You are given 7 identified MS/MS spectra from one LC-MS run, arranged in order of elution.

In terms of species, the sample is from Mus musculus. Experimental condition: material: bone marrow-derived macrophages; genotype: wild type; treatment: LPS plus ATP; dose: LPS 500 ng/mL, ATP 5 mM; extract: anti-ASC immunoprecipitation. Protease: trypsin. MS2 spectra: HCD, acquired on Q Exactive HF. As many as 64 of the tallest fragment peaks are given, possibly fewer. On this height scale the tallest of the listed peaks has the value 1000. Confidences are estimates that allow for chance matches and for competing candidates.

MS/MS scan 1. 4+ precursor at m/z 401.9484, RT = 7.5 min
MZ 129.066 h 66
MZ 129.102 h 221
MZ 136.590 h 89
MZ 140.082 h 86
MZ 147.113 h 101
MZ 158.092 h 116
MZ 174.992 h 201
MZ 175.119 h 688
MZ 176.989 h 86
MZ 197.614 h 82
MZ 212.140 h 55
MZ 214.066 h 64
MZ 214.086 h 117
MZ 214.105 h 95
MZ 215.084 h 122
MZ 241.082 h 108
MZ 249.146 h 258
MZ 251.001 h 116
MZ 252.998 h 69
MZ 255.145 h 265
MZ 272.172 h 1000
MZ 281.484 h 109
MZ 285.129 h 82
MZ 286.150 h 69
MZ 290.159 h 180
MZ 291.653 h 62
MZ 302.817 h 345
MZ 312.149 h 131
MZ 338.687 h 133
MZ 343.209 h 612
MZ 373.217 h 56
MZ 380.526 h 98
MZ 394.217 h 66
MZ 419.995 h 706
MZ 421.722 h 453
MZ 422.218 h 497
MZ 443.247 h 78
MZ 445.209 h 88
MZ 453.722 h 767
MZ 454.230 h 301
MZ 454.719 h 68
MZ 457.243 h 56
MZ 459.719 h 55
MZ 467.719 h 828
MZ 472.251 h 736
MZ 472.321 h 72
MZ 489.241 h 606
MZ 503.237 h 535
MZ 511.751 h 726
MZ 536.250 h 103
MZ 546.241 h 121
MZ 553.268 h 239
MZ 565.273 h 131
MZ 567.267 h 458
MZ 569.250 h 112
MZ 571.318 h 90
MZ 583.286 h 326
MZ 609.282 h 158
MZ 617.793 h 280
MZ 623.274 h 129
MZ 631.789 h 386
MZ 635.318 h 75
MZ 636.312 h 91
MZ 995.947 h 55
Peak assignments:
175.12,y1+
272.17,y2+
136.59,y2++
343.21,y3+
472.25,y4+
286.15,b2+
290.16,b4++
338.69,b5++
467.72,b7++
312.15,b7+++
503.24,b8++
567.27,b9++
631.79,b10++
445.21,b11+++
158.09,y1-NH3+
255.15,y2-NH3+
583.29,y5-NH3+
291.65,y5-H2O++
623.27,b10-NH3++
Plausible peptides: {"REHRPPC[+58.0055]AQEAPR": 0.90}
Taxon: Mus musculus

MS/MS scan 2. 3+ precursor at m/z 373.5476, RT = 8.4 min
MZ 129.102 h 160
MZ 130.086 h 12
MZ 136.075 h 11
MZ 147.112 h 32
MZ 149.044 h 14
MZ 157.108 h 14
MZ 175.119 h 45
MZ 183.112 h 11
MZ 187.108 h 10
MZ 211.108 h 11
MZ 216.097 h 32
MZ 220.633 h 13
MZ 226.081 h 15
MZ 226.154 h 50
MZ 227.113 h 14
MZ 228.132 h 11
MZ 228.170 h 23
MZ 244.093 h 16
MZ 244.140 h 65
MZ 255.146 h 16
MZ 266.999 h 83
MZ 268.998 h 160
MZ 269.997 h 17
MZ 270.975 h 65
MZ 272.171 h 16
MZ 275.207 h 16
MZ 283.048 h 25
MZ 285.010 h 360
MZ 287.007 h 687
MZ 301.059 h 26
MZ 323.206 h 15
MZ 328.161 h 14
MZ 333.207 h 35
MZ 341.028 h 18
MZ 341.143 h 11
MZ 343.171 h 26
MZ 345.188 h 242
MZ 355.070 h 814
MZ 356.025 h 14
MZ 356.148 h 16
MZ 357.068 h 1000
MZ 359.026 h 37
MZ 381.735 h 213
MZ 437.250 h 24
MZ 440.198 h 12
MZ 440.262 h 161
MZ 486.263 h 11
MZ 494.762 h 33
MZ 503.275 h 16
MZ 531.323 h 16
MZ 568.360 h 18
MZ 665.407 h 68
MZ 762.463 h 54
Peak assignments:
175.12,y1+
272.17,y2+
440.26,y4+
220.63,y4++
568.36,y5+
665.41,y6+
333.21,y6++
762.46,y7+
381.74,y7++
503.28,y9++
228.13,b2+
157.11,y1-H2O+
255.15,y2-NH3+
437.25,y8-H2O++
494.76,y9-NH3++
211.11,b2-NH3+
Plausible peptides: {"INEPPKPAPR": 0.90}
Error: -3.1 ppm
Intensity explained: 15%
Cleavages seen: 8 of 9
Taxon: Mus musculus

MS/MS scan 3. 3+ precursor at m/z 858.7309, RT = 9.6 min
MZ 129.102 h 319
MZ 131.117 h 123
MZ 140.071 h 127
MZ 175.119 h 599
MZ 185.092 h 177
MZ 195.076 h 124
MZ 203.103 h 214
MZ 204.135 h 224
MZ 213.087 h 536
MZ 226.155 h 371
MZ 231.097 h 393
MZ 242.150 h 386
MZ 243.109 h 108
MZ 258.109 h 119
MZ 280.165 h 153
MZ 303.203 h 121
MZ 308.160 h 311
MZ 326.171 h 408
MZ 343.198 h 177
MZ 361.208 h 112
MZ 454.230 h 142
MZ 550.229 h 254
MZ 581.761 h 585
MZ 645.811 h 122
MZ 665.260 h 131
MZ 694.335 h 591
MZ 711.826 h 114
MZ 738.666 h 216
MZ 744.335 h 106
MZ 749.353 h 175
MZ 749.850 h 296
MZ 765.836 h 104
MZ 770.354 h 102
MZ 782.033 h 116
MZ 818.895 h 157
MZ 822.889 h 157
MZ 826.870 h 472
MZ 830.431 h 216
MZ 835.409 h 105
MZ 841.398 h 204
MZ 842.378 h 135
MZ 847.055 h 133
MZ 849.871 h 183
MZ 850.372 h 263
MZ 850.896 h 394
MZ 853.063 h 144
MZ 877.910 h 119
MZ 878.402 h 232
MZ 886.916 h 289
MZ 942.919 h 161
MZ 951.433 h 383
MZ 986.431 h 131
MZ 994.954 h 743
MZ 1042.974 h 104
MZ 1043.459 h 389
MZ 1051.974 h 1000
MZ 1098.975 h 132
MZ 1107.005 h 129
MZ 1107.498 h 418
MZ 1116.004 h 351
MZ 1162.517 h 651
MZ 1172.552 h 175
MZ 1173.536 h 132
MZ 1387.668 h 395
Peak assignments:
175.12,y1+
550.23,y4+
665.26,y5+
850.37,y7+
1162.52,y10+
581.76,y10++
645.81,y11++
1387.67,y12+
694.34,y12++
822.89,y14++
886.92,y15++
994.95,y17++
1051.97,y18++
1116.00,y19++
744.34,y19+++
1172.55,y20++
782.03,y20+++
231.10,b2+
749.35,y13-H2O++
749.85,y13-NH3++
877.91,y15-H2O++
878.40,y15-NH3++
942.92,y16-NH3++
986.43,y17-NH3++
1042.97,y18-H2O++
1043.46,y18-NH3++
1107.01,y19-H2O++
1107.50,y19-NH3++
213.09,b2-H2O+
326.17,b3-H2O+
454.23,b4-H2O+
203.10,a2+
853.06,precursor-NH3+++
226.16,int(PK)
242.15,int(LQ)
243.11,int(QN)
258.11,int(EQ)
343.20,int(TLQ)
Plausible peptides: {"ETLQNSEQEQPKPNTGKDC[+58.0055]VDR": 0.90}
Taxon: Mus musculus

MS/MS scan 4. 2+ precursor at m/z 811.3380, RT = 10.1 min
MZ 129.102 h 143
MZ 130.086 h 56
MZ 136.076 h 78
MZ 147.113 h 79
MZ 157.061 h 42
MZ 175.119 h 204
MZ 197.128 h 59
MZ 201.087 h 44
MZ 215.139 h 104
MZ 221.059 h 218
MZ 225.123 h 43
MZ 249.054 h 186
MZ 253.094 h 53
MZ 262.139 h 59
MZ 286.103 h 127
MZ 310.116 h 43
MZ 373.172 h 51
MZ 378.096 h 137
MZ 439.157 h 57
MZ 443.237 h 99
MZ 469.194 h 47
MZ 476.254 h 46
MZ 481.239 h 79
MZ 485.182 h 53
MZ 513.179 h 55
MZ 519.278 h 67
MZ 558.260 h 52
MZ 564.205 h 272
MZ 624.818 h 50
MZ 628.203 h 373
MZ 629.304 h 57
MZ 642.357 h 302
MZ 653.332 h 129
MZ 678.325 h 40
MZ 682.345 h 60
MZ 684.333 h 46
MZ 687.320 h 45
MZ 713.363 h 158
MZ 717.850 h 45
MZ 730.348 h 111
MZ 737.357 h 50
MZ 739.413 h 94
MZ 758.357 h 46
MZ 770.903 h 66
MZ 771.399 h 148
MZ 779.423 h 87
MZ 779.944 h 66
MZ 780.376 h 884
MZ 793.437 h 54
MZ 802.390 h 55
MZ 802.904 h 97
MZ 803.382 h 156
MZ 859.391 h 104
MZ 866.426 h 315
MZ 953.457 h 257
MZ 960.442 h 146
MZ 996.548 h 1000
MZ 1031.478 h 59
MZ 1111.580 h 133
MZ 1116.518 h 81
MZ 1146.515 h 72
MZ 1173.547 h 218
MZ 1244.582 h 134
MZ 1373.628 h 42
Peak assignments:
147.11,y1+
262.14,y2+
519.28,y4+
682.35,y5+
866.43,y7+
953.46,y8+
1116.52,y9+
1173.55,y10+
1244.58,y11+
1373.63,y12+
687.32,y12++
249.05,b2+
378.10,b3+
129.10,y1-H2O+
130.09,y1-NH3+
373.17,y3-H2O+
221.06,a2+
476.25,int(PSYK)
136.08,imm(Y)
Plausible peptides: {"SC[+58.0055]EAGYSPSYKEDK": 0.90}
Taxon: Mus musculus

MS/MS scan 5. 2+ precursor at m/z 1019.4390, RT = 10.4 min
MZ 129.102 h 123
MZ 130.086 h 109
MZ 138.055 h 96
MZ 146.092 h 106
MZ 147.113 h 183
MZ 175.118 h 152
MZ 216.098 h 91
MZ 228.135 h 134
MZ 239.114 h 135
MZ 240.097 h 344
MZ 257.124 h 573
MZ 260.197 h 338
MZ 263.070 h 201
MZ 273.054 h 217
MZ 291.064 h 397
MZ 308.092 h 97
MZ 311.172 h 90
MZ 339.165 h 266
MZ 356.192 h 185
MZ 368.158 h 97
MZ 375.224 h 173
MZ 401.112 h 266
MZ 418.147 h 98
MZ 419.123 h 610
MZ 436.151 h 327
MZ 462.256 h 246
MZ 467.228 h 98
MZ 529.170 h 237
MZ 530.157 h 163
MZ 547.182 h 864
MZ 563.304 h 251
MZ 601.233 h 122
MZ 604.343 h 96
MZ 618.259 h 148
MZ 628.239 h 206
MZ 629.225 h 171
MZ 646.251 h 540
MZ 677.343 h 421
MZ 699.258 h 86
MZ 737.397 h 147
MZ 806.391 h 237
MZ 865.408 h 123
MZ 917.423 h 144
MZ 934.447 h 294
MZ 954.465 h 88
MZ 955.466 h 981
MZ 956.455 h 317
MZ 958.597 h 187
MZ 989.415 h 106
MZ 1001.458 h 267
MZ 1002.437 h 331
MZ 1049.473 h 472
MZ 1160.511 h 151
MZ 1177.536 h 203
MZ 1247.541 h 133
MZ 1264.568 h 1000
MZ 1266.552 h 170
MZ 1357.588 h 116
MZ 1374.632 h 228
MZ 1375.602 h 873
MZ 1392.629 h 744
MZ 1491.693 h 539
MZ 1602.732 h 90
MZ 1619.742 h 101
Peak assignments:
147.11,y1+
260.20,y2+
375.22,y3+
462.26,y4+
563.30,y5+
677.34,y6+
806.39,y7+
934.45,y8+
1049.47,y9+
1177.54,y10+
1264.57,y11+
1392.63,y12+
1491.69,y13+
1619.74,y14+
291.06,b2+
419.12,b3+
547.18,b4+
646.25,b5+
129.10,y1-H2O+
130.09,y1-NH3+
917.42,y8-NH3+
1160.51,y10-NH3+
1247.54,y11-NH3+
1375.60,y12-NH3+
1602.73,y14-NH3+
865.41,y15-H2O++
273.05,b2-H2O+
401.11,b3-H2O+
529.17,b4-H2O+
530.16,b4-NH3+
628.24,b5-H2O+
629.23,b5-NH3+
263.07,a2+
618.26,a5+
216.10,int(QS)
228.14,int(QV)
257.12,int(QQ)
356.19,int(QQV)
Plausible peptides: {"C[+58.0055]EQQVQSQDQENTSDLK": 0.90}
Taxon: Mus musculus

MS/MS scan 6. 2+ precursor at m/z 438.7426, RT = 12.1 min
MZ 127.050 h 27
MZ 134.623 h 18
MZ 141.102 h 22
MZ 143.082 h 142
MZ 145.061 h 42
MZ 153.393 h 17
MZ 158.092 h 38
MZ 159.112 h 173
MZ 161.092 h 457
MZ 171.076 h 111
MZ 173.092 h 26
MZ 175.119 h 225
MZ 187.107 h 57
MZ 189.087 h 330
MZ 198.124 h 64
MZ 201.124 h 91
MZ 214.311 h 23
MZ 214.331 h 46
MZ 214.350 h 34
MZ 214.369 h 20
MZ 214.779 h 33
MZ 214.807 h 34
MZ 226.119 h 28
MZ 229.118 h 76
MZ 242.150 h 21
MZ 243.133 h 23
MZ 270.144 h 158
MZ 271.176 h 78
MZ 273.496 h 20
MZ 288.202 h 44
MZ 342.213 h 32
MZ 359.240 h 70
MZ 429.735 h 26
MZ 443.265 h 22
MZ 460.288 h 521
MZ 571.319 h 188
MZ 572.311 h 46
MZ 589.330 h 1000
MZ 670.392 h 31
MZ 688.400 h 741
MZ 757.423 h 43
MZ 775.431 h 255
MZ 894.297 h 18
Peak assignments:
175.12,y1+
288.20,y2+
359.24,y3+
460.29,y4+
589.33,y5+
688.40,y6+
775.43,y7+
189.09,b2+
158.09,y1-NH3+
271.18,y2-NH3+
342.21,y3-NH3+
443.27,y4-NH3+
571.32,y5-H2O+
670.39,y6-H2O+
757.42,y7-H2O+
171.08,b2-H2O+
270.14,b3-H2O+
161.09,a2+
429.74,precursor-H2O++
159.11,int(SV-CO)
173.09,int(TA)
187.11,int(SV)
201.12,int(VE-CO)
229.12,int(VE)
Plausible peptides: {"TSVETALR": 0.99}
Error: -0.7 ppm
Intensity explained: 88%
Cleavages seen: 7 of 7
Taxon: Mus musculus

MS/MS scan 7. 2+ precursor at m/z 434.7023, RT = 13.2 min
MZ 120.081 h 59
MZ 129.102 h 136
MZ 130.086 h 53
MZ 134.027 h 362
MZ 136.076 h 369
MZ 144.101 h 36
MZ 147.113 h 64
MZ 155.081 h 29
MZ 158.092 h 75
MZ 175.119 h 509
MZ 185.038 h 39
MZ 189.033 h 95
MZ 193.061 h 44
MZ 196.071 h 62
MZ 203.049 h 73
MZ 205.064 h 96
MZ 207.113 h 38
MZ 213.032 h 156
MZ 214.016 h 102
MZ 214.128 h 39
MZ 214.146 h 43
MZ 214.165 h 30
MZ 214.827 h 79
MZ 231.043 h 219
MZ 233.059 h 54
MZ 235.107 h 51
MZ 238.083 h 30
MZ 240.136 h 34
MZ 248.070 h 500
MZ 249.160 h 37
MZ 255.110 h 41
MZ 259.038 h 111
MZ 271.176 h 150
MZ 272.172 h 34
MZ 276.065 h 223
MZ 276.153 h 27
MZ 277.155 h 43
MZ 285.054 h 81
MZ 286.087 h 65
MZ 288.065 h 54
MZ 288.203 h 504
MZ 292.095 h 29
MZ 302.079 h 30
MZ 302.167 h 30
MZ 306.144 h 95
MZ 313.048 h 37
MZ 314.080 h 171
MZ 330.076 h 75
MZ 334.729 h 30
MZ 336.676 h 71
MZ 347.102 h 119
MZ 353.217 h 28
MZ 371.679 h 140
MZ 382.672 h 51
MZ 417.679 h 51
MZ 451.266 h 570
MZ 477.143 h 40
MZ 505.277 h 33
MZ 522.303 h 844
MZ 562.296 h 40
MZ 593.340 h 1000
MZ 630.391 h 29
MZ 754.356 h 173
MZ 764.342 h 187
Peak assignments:
175.12,y1+
288.20,y2+
451.27,y3+
522.30,y4+
593.34,y5+
754.36,y6+
276.07,b2+
347.10,b3+
158.09,y1-NH3+
271.18,y2-NH3+
505.28,y4-NH3+
259.04,b2-NH3+
330.08,b3-NH3+
248.07,a2+
205.06,int(C[+58.0055]A-CO)
207.11,int(AY-CO)
233.06,int(C[+58.0055]A)
235.11,int(AY)
249.16,int(YL-CO)
277.16,int(YL)
306.14,int(AAY)
136.08,imm(Y)
Plausible peptides: {"NC[+58.0055]AAYLR": 0.90}
Taxon: Mus musculus